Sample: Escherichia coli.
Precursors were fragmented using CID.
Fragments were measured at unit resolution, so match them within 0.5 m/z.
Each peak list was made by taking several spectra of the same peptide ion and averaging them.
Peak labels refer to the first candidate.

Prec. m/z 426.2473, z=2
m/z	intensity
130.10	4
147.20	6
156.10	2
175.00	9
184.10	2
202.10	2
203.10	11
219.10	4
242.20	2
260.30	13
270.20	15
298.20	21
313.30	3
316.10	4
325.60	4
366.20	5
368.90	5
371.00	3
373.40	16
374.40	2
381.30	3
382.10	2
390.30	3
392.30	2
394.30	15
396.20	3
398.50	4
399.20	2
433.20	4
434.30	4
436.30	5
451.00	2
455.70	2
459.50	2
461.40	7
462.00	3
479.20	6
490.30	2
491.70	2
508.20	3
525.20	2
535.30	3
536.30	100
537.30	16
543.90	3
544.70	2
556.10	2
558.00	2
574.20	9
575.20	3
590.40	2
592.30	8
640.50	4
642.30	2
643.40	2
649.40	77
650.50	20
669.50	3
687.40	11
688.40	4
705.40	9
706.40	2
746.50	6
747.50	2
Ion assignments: 147.20 is y1, 260.30 is y2, 373.40 is y3, 536.30 is y4, 649.40 is y5, 203.10 is b2, 316.10 is b3, 479.20 is b4, 592.30 is b5, 705.40 is b6, 130.10 is y1-17, 242.20 is y2-18, 298.20 is b3-18, 687.40 is b6-18, 175.00 is a2, 374.40 is y3 13C, 537.30 is y4 13C, 650.50 is y5 13C, 688.40 is b6-18 13C, 706.40 is b6 13C
Top hit: DSLYLLK, probability 99%
Mods: none; Molecular formula: C40H66N8O12; Share of listed intensity explained: 68%; Cleavages seen: 5 of 6; Protein match: Probable cyclic di-GMP phosphodiesterase PdeI (pdeI, P75800); Taxon: Escherichia coli